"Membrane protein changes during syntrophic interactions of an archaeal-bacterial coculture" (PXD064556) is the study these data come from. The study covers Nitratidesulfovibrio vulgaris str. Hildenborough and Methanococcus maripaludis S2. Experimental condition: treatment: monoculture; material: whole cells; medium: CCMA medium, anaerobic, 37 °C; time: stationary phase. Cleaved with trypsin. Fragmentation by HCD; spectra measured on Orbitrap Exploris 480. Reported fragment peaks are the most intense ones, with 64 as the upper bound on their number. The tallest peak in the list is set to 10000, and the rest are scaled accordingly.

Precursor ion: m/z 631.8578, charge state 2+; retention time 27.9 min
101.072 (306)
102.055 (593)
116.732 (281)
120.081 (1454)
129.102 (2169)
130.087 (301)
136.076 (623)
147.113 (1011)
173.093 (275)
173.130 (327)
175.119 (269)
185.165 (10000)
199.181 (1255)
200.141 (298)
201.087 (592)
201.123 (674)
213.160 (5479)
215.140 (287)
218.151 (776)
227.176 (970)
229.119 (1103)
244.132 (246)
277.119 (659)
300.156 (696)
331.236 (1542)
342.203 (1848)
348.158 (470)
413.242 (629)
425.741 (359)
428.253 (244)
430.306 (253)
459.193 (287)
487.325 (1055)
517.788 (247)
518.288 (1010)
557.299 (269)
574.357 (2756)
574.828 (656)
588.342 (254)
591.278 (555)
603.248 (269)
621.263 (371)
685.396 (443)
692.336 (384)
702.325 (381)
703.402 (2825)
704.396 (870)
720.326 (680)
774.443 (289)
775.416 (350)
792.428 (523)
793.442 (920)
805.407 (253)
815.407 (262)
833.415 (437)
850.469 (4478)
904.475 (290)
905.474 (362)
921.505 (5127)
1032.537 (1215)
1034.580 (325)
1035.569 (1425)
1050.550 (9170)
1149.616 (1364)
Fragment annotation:
147.113,y1 +K
218.151,y2 +A
331.236,y3 +L
430.306,y4 +V
487.325,y5 +G
574.357,y6 +S
703.402,y7 +E
850.469,y8 +F
425.741,y8++
921.505,y9 +A
1050.550,y10 +E
1149.616,y11 +V
213.160,b2 +IV
342.203,b3 +E
413.242,b4 +A
833.415,b8
129.102,y1-H2O
130.087,y1-NH3
200.141,y2-H2O
201.123,y2-NH3
685.396,y7-H2O
904.475,y9-NH3
1032.537,y10-H2O
185.165,a2
805.407,a8
173.093,EA-CO internal
201.087,EA internal
229.119,VE internal
244.132,SGV internal
277.119,FE internal
300.156,VEA internal
348.158,EAF internal
102.055,imm(E)
120.081,imm(F)
ID: IVEAFESGVLAK
Posterior probability: 0.99
Modified residues: none
Molecular formula: C58H95N13O18
Calculated monoisotopic mass: 1261.6918 Da
Precursor error: +7.3 ppm
Cleavages seen: 11 of 11
Protein: 4-phosphopantoate--beta-alanine ligase (MMP1306, Q6LXP3)
Protein positions: 19-30
Protein's organism: Methanococcus maripaludis
Neutral mass: 1261.701 Da
Stretches of unproven order: none